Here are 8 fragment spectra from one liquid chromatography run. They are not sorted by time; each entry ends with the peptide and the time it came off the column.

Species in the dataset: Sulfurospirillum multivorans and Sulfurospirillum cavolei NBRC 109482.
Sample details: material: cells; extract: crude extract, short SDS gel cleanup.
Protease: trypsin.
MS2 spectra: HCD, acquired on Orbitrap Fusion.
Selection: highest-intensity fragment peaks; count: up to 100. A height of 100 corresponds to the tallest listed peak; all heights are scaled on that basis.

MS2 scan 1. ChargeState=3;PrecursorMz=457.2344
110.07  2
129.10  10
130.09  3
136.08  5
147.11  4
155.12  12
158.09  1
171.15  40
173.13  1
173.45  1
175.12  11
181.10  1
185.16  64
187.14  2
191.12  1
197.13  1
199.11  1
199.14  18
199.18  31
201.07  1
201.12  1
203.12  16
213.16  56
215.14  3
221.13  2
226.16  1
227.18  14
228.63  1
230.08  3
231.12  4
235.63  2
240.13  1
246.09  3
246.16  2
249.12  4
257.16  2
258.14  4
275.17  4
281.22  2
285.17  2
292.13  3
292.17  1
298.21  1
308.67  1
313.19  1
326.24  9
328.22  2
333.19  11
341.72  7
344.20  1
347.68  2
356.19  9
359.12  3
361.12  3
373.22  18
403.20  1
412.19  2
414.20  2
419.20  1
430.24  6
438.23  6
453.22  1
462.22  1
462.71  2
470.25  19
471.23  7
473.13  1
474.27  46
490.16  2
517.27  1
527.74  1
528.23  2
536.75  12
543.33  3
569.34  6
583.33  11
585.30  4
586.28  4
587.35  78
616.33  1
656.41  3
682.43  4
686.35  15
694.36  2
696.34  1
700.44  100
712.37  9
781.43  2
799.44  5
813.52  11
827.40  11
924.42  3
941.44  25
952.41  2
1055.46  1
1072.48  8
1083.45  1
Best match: VVVMNDEIHSAR
Match probability: 0.99
Other possibilities: nothing close
Fragment assignments:
175.12  y1
246.16  y2
333.19  y3
470.25  y4
235.63  y4²⁺
583.33  y5
292.17  y5²⁺
712.37  y6
827.40  y7
414.20  y7²⁺
941.44  y8
471.23  y8²⁺
1072.48  y9
536.75  y9²⁺
586.28  y10²⁺
199.14  b2
298.21  b3
158.09  y1-NH3
453.22  y4-NH3
694.36  y6-H2O
347.68  y6-H2O²⁺
924.42  y8-NH3
462.22  y8-H2O²⁺
462.71  y8-NH3²⁺
1055.46  y9-NH3
527.74  y9-H2O²⁺
528.23  y9-NH3²⁺
171.15  a2
359.12  internal NDE
361.12  internal MND
490.16  internal MNDE
110.07  imm H
Eluted at 40.0 min

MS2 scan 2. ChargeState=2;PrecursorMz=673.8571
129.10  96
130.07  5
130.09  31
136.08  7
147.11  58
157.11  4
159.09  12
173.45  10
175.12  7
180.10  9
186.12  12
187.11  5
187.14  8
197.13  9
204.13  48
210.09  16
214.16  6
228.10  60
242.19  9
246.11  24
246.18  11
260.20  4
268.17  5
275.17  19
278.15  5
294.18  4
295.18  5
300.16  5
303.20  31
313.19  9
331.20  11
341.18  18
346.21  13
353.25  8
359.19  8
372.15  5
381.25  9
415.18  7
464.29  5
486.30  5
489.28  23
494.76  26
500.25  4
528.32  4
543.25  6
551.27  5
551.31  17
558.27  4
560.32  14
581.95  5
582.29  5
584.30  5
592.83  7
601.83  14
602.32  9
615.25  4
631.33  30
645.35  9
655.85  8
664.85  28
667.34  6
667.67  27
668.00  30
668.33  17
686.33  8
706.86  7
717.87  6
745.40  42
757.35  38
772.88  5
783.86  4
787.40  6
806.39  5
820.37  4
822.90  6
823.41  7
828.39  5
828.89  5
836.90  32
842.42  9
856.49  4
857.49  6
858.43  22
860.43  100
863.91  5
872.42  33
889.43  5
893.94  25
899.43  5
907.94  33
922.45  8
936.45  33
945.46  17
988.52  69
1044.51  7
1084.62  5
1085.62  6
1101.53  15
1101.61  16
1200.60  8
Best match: GSTLKDGQAWGVK
Match probability: 0.99
Other possibilities: nothing close
Fragment assignments:
147.11  y1
246.18  y2
303.20  y3
489.28  y4
560.32  y5
745.40  y7
860.43  y8
988.52  y9
494.76  y9²⁺
1101.61  y10
551.31  y10²⁺
601.83  y11²⁺
645.35  y12²⁺
246.11  b3
359.19  b4
602.32  b6
787.40  b8
858.43  b9
1044.51  b10
1101.53  b11
551.27  b11²⁺
1200.60  b12
129.10  y1-H2O
130.09  y1-NH3
842.42  y8-H2O
592.83  y11-H2O²⁺
228.10  b3-H2O
341.18  b4-H2O
584.30  b6-H2O
331.20  a4
664.85  precursor-H2O²⁺
242.19  internal LK
372.15  internal DGQA
159.09  imm W
Eluted at 42.9 min

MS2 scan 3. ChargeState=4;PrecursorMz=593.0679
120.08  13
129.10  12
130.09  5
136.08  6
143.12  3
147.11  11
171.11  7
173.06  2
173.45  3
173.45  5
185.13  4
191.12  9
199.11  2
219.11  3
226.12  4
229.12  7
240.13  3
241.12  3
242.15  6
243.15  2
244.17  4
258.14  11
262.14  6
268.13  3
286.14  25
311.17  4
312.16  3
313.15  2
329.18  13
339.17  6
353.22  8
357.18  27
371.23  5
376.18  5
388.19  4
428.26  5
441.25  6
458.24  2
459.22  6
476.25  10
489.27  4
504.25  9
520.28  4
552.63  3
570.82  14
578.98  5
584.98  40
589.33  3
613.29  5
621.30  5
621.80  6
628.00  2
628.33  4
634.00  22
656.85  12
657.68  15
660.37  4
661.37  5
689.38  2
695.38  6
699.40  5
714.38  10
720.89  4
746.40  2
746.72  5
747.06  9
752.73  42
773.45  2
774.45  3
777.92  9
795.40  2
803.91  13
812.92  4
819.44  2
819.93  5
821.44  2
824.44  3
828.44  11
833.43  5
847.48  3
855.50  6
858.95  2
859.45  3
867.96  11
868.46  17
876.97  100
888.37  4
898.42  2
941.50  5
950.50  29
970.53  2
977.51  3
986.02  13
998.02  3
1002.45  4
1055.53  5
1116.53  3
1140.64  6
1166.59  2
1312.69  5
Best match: IN(+0.98)GLAFPTNKGDGLDRPILNDK
Match probability: 0.98
Other possibilities: nothing close
Fragment assignments:
147.11  y1
262.14  y2
376.18  y3
489.27  y4
699.40  y6
855.50  y7
428.26  y7²⁺
970.53  y8
1140.64  y10
570.82  y10²⁺
628.33  y11²⁺
1312.69  y12
656.85  y12²⁺
720.89  y13²⁺
777.92  y14²⁺
828.44  y15²⁺
552.63  y15³⁺
876.97  y16²⁺
584.98  y16³⁺
950.50  y17²⁺
634.00  y17³⁺
986.02  y18²⁺
657.68  y18³⁺
695.38  y19³⁺
752.73  y21³⁺
229.12  b2
286.14  b3
714.38  b7
129.10  y1-H2O
130.09  y1-NH3
819.44  y15-H2O²⁺
819.93  y15-NH3²⁺
867.96  y16-H2O²⁺
868.46  y16-NH3²⁺
941.50  y17-H2O²⁺
977.51  y18-NH3²⁺
268.13  b3-H2O
520.28  b10-H2O²⁺
258.14  a3
143.12  internal GL-CO
171.11  internal GL
173.06  internal N(+0.98)G
185.13  internal LA
191.12  internal AF-CO
199.11  internal PT
219.11  internal AF
242.15  internal GLA
243.15  internal NK
313.15  internal PTN
357.18  internal N(+0.98)GLA
441.25  internal PTNK
613.29  internal PTNKGD
120.08  imm F
Eluted at 55.2 min

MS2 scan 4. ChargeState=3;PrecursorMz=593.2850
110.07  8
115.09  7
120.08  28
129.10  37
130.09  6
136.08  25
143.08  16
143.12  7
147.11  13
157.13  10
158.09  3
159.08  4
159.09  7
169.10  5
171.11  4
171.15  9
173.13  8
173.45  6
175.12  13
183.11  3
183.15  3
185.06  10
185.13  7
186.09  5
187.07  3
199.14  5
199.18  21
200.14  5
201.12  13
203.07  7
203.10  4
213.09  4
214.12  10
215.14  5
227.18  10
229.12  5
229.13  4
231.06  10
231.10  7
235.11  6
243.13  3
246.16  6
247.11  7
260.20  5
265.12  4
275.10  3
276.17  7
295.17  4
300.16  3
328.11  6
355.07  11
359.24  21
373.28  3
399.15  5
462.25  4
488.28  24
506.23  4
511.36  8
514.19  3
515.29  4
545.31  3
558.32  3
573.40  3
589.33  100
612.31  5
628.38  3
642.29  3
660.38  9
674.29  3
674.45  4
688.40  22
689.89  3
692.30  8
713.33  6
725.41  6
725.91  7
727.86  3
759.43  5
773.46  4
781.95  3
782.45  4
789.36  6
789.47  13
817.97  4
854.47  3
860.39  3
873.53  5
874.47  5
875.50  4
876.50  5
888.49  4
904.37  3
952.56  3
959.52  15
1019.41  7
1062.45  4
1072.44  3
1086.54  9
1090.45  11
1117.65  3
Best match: N(+0.98)DFKWPDDAVTEIAR
Match probability: 0.99
Other possibilities: nothing close
Fragment assignments:
175.12  y1
246.16  y2
359.24  y3
488.28  y4
589.33  y5
295.17  y5²⁺
688.40  y6
759.43  y7
874.47  y8
1086.54  y10
231.06  b2
506.23  b4
692.30  b5
789.36  b6
1019.41  b8
1090.45  b9
158.09  y1-NH3
229.13  y2-NH3
674.29  b5-H2O
1072.44  b9-H2O
203.07  a2
1062.45  a9
328.11  internal PDD
399.15  internal PDDA
462.25  internal FKW
514.19  internal WPDD
120.08  imm F
159.09  imm W
Eluted at 63.4 min

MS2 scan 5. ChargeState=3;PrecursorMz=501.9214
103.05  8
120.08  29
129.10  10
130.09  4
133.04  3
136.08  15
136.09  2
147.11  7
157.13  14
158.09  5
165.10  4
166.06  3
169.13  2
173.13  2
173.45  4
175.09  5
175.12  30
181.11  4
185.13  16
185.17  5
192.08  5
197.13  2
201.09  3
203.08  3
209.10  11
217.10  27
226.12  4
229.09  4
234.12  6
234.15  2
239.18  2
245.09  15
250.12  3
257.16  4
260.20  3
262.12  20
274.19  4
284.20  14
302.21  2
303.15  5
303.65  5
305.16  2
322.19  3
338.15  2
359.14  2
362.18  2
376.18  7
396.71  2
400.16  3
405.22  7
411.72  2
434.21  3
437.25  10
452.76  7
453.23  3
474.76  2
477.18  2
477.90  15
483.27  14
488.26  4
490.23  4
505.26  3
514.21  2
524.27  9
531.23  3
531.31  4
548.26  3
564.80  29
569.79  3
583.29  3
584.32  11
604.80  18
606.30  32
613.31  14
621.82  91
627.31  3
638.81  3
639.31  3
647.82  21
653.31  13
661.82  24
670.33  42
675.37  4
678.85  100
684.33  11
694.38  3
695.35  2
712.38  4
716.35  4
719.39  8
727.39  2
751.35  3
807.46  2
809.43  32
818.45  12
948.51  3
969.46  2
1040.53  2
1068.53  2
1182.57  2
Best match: FNNYRPQFYVR
Match probability: 0.99
Other possibilities: nothing close
Fragment assignments:
175.12  y1
274.19  y2
437.25  y3
584.32  y4
712.38  y5
809.43  y6
405.22  y6²⁺
483.27  y7²⁺
564.80  y8²⁺
621.82  y9²⁺
678.85  y10²⁺
262.12  b2
158.09  y1-NH3
257.16  y2-NH3
695.35  y5-NH3
396.71  y6-NH3²⁺
948.51  y7-NH3
474.76  y7-NH3²⁺
613.31  y9-NH3²⁺
670.33  y10-NH3²⁺
245.09  b2-NH3
359.14  b3-NH3
234.12  a2
226.12  internal PQ
229.09  internal NN
434.21  internal NYR
548.26  internal NNYR
120.08  imm F
136.08  imm Y
Eluted at 42.1 min

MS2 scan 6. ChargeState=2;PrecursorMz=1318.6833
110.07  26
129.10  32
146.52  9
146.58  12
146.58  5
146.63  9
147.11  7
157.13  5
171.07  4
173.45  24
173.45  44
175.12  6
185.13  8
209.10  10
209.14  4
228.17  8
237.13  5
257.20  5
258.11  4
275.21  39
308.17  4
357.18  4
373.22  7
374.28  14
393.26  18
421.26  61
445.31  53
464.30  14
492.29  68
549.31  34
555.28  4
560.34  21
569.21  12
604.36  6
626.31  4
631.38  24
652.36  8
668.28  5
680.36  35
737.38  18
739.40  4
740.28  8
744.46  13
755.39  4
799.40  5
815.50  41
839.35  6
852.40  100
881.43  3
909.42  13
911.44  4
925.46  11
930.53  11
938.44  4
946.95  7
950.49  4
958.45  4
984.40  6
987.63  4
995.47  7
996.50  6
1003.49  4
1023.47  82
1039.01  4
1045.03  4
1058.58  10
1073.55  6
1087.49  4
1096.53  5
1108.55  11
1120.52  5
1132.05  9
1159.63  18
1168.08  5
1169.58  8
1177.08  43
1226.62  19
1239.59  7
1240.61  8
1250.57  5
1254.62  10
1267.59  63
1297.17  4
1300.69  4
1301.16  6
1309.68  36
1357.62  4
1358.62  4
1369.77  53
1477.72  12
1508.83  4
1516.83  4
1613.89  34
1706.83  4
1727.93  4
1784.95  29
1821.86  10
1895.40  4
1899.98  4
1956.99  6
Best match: AIVHAGMGN(+0.98)GNPFPLTQDALADAVKK
Match probability: 0.99
Other possibilities: nothing close
Fragment assignments:
147.11  y1
275.21  y2
374.28  y3
445.31  y4
560.34  y5
631.38  y6
744.46  y7
815.50  y8
930.53  y9
1058.58  y10
1159.63  y11
1369.77  y13
1516.83  y14
1613.89  y15
1727.93  y16
1784.95  y17
1899.98  y18
950.49  y18²⁺
1956.99  y19
1108.55  y22²⁺
1177.08  y23²⁺
1226.62  y24²⁺
185.13  b2
421.26  b4
492.29  b5
549.31  b6
680.36  b7
737.38  b8
852.40  b9
909.42  b10
1023.47  b11
1120.52  b12
1267.59  b13
1477.72  b15
1706.83  b17
1821.86  b18
911.44  b18²⁺
946.95  b19²⁺
1003.49  b20²⁺
1039.01  b21²⁺
1096.53  b22²⁺
1132.05  b23²⁺
129.10  y1-H2O
257.20  y2-H2O
1168.08  y23-H2O²⁺
1250.57  b13-NH3
938.44  b19-NH3²⁺
157.13  a2
393.26  a4
464.30  a5
652.36  a7
881.43  a10
995.47  a11
1239.59  a13
1309.68  precursor-H2O²⁺
209.10  internal HA
209.14  internal VH-CO
228.17  internal VK
237.13  internal VH
258.11  internal ADA
308.17  internal VHA
357.18  internal ADAV
555.28  internal PLTQD
626.31  internal PLTQDA
110.07  imm H
1240.61  a13 M+1
Eluted at 62.0 min

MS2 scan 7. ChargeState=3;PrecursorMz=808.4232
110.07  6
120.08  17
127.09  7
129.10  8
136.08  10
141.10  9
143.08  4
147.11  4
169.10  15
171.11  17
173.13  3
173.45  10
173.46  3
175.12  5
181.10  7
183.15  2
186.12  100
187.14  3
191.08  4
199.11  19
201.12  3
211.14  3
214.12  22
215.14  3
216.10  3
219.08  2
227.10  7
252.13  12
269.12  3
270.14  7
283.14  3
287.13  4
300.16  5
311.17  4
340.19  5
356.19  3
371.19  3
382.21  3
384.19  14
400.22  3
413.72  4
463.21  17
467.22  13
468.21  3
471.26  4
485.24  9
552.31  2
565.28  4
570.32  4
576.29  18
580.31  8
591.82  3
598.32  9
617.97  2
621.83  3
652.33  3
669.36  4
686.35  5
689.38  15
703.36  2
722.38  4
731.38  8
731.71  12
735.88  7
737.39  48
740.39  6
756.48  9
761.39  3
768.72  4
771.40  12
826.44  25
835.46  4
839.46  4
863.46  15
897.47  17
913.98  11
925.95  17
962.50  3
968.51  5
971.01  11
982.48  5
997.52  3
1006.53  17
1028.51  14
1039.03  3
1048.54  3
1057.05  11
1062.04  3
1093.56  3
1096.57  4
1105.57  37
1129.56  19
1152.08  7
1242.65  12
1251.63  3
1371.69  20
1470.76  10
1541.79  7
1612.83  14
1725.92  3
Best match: NVPTANTIAAVELTMAHLLGC(+57.02)AR
Match probability: 0.99
Other possibilities: nothing close
Fragment assignments:
175.12  y1
463.21  y4
576.29  y5
689.38  y6
826.44  y7
413.72  y7²⁺
897.47  y8
1028.51  y9
1129.56  y10
565.28  y10²⁺
1242.65  y11
621.83  y11²⁺
1371.69  y12
686.35  y12²⁺
1470.76  y13
735.88  y13²⁺
1541.79  y14
771.40  y14²⁺
1612.83  y15
1725.92  y16
863.46  y16²⁺
913.98  y17²⁺
971.01  y18²⁺
1006.53  y19²⁺
1057.05  y20²⁺
1105.57  y21²⁺
737.39  y21³⁺
214.12  b2
311.17  b3
962.50  y18-NH3²⁺
997.52  y19-H2O²⁺
1048.54  y20-NH3²⁺
1096.57  y21-H2O²⁺
186.12  a2
143.08  internal AA
171.11  internal AV
181.10  internal PT-H2O
187.14  internal TI-CO
199.11  internal PT
215.14  internal TI
216.10  internal NT
252.13  internal PTA-H2O
269.12  internal TAN-H2O
270.14  internal PTA
287.13  internal TAN
300.16  internal AVE
371.19  internal AAVE
384.19  internal PTAN
400.22  internal ANTI
485.24  internal PTANT
598.32  internal PTANTI
110.07  imm H
Eluted at 92.2 min

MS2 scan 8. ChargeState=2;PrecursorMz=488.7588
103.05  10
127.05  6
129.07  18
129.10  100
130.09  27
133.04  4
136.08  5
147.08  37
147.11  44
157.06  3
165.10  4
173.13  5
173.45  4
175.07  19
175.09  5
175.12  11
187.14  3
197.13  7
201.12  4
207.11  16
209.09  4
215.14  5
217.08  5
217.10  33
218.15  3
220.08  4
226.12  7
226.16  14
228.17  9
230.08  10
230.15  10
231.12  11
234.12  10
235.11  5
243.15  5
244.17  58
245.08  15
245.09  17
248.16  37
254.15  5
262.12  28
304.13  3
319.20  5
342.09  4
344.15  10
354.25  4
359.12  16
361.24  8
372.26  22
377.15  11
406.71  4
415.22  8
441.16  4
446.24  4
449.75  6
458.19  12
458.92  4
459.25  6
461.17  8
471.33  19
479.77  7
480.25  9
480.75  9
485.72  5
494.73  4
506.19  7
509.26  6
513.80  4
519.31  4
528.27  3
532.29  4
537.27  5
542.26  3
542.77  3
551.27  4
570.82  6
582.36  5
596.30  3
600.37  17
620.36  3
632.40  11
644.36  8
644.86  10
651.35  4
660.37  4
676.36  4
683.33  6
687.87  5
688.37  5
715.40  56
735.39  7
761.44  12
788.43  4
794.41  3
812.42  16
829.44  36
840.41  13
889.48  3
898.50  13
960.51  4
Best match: FNDEVKPK
Match probability: 0.99
Other possibilities: nothing close
Fragment assignments:
147.11  y1
244.17  y2
372.26  y3
471.33  y4
600.37  y5
715.40  y6
829.44  y7
415.22  y7²⁺
262.12  b2
377.15  b3
506.19  b4
129.10  y1-H2O
130.09  y1-NH3
226.16  y2-H2O
354.25  y3-H2O
582.36  y5-H2O
812.42  y7-NH3
406.71  y7-NH3²⁺
245.09  b2-NH3
234.12  a2
480.25  precursor-NH3²⁺
344.15  internal DEV
359.12  internal NDE
458.19  internal NDEV
480.75  precursor-NH3²⁺ M+1
Eluted at 24.9 min